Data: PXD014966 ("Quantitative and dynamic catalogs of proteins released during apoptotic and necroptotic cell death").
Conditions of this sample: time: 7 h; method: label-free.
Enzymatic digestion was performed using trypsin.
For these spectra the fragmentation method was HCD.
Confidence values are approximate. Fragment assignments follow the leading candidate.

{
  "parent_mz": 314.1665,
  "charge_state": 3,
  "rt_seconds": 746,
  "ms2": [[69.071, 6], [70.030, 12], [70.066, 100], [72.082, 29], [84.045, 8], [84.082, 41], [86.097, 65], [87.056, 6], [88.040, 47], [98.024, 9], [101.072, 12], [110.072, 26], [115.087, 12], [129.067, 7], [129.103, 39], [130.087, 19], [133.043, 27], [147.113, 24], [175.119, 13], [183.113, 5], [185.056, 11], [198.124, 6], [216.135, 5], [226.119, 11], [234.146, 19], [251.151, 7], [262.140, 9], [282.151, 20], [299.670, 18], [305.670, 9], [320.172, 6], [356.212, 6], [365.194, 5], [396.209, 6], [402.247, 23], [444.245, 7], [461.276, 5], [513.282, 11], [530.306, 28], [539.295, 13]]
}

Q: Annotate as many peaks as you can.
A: imm(V) = 72.082, imm(Q-NH3) = 84.045, imm(K-NH3) = 84.082, imm(L/I) = 86.097, imm(N) = 87.056, a1 = 88.040, imm(Q) = 101.072, imm(H) = 110.072, y1-H2O = 129.103, y1-NH3 = 130.087, y1 = 147.113, y2-H2O = 216.135, y2 = 234.146, y5^2 = 299.670, y6^2 = 356.212, int. NLH = 365.194, y4-NH3 = 444.245, y4 = 461.276

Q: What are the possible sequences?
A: DNLHQVSK
Probability correct: 0.99
Alternatives: none in contention

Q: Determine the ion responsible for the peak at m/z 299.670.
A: Identity of m/z 299.670: y5^2 - the last 5 residues (HQVSK), charge 2+.